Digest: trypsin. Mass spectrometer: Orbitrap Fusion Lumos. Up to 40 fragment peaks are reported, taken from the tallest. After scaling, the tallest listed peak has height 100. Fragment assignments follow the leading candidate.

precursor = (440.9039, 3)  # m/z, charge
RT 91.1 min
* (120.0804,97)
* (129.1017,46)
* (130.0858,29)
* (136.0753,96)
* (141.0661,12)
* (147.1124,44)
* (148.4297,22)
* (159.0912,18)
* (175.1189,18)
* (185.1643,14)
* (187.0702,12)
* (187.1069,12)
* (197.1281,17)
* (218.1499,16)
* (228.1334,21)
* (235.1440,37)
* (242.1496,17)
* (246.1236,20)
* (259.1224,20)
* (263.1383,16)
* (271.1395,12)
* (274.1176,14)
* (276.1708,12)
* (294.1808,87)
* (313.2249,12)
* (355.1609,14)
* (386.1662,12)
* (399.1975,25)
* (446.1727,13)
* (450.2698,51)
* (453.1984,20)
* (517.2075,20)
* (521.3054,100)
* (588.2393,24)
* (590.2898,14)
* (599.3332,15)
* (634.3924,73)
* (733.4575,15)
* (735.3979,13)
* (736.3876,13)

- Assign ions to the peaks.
  y1+ = 147.1124 | y2+ = 294.1808 | y3++ = 197.1281 | y4+ = 450.2698 | y5+ = 521.3054 | y6+ = 634.3924 | y7+ = 733.4575 | b2+ = 187.0702 | b5+ = 446.1727 | b6+ = 517.2075 | b7+ = 588.2393 | y1-H2O+ = 129.1017 | y1-NH3+ = 130.0858 | y2-H2O+ = 276.1708 | internal-AGV = 228.1334 | internal-AAV = 242.1496 | internal-AGAA = 271.1395 | Imm-F = 120.0804

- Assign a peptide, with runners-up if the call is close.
  ADMAGAAVIAGVFK
Est. probability: 0.99

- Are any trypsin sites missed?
  No, none.

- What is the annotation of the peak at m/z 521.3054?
  The ion observed at m/z 521.3054 is y5+. It represents the last 5 residues (AGVFK), charge 1+.